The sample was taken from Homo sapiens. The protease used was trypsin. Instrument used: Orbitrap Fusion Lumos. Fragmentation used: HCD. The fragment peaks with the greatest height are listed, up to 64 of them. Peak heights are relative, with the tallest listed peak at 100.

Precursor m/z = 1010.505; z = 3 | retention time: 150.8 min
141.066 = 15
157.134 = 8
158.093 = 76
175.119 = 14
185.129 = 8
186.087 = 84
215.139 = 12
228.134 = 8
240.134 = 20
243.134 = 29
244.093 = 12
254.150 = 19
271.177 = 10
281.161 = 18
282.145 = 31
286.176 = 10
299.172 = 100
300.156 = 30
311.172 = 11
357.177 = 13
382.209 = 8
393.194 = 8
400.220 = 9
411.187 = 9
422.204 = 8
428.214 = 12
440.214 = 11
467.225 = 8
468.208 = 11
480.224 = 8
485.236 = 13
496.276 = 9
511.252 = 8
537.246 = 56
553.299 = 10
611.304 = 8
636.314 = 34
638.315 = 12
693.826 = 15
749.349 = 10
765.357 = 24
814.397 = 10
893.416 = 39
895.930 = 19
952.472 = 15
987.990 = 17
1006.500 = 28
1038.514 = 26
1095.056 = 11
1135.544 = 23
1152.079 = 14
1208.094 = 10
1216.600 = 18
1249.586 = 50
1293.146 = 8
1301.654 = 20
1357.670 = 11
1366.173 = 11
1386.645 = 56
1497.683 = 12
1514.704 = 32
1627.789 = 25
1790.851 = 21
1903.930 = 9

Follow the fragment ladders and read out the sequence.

A precursor at m/z 1010.505 with charge 3+ means a neutral mass of 3028.493 Da.

y-ion ladder, read starting at the C-terminus, from H2O plus a proton (19.018):
y1 175.119: +156.101 = R
y3 393.194: +218.075 = a gap that may be A + M(+15.99), or M + S (this step gives no order)
y4 480.224: +87.030 = S
y5 537.246: +57.022 = G
y6 636.314: +99.068 = V
y7 765.357: +129.043 = E
y8 893.416: +128.059 = Q
y9 1006.500: +113.084 = L/I
y10 1135.544: +129.044 = E
y11 1249.586: +114.042 = N
y12 1386.645: +137.059 = H
y13 1514.704: +128.059 = Q
y14 1627.789: +113.085 = L/I
y15 1790.851: +163.062 = Y
y16 1903.930: +113.079 = L/I
End of the y ladder to MH+: 1125.57 = an unassigned stretch

b series, read from the N-terminus, starting from a proton (1.007):
b2 186.087: +185.080 = a gap that may be A + N, or G + Q (this step gives no order)
b3 299.172: +113.085 = L/I
b4 428.214: +129.042 = E
b5 485.236: +57.022 = G

Between the cleavages of b 485.236 and y 1903.930, by the precursor mass: 641.34 = an unassigned stretch

Together the steps give [185.080 Da]LEG[641.34 Da]LYLQHNELQEVGS[218.075 Da]R, with each open stretch written as its mass. I and L are not distinguished.

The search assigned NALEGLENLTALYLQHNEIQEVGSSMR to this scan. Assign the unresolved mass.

NA accounts for the 185.080 gap (calc. 185.080).
LENLTA accounts for the 641.34 gap (calc. 641.338).
SM accounts for the 218.075 gap (calc. 218.073).
Calculated mass 3028.492 Da; observed 3028.493 Da.

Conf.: 99%
Peak identities: int(AL-CO) at 157.134 | a2 at 158.093 | y1 at 175.119 | int(AL) at 185.129 | b2 at 186.087 | int(LT) at 215.139 | int(NL) at 228.134 | int(LE) at 243.134 | int(EN) at 244.093 | a3 at 271.177 | b3-H2O at 281.161 | b3-NH3 at 282.145 | int(LTA) at 286.176 | b3 at 299.172 | int(LEG) at 300.156 | int(LEN) at 357.177 | y3 at 393.194 | a4 at 400.220 | b4-NH3 at 411.187 | b4 at 428.214 | b5-H2O at 467.225 | b5-NH3 at 468.208 | y4 at 480.224 | b5 at 485.236 | y5 at 537.246 | y6 at 636.314 | y12++ at 693.826 | y13-NH3++ at 749.349 | y7 at 765.357 | y14++ at 814.397 | y8 at 893.416 | y15++ at 895.930 | y16++ at 952.472 | y17++ at 987.990 | y9 at 1006.500 | y18++ at 1038.514 | y19++ at 1095.056 | y10 at 1135.544 | y20++ at 1152.079 | y21-NH3++ at 1208.094 | y21++ at 1216.600 | y11 at 1249.586 | y23-NH3++ at 1293.146 | y23++ at 1301.654 | y24-NH3++ at 1357.670 | y24++ at 1366.173 | y12 at 1386.645 | y13-NH3 at 1497.683 | y13 at 1514.704 | y14 at 1627.789 | y15 at 1790.851 | y16 at 1903.930